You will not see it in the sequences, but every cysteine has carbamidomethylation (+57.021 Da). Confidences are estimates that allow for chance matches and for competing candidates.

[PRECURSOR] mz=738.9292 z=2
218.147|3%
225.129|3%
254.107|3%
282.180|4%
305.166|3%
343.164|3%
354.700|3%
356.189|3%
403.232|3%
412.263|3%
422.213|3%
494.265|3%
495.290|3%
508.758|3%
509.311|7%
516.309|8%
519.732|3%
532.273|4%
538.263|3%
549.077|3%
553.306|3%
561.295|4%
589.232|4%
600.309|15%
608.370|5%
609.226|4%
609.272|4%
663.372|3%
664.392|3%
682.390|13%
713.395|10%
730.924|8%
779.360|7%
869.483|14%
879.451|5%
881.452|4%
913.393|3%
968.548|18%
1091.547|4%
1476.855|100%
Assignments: 600.309 -> y(7) | 713.395 -> y(8) +I | 869.483 -> y(10) +GV | 968.548 -> y(11) +V | 682.390 -> y(16)++ | 282.180 -> b(3) +LPA | 509.311 -> b(6) +GGI | 608.370 -> b(7) +V | 1476.855 -> p | 495.290 -> int. PAGGIV
Potential peptides:
1. LPAGGIVGVIGPNGAGK, probability 90%
Chemical formula: C66H113N19O19; Matched intensity: 63%; Backbone bonds with an ion: 6 of 16; Residues whose order the peaks leave open: P2-A3, G4-I6, G8-V9, G11-K17

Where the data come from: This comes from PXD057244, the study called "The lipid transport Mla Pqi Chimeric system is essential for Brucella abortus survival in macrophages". Sample origin: Brucella abortus. Cells lysed with DDM buffer and sonicated; avidin blocking; MpcA-StrepTag affinity purification on MagStrep XT beads; FASP tryptic digestion; LC-MS/MS on a timsTOF Pro. Sample details: material: cell lysate; extract: Strep-tag affinity pull-down of MpcA (MagStrep XT beads). enzyme=trypsin. Source instrument: timsTOF Pro.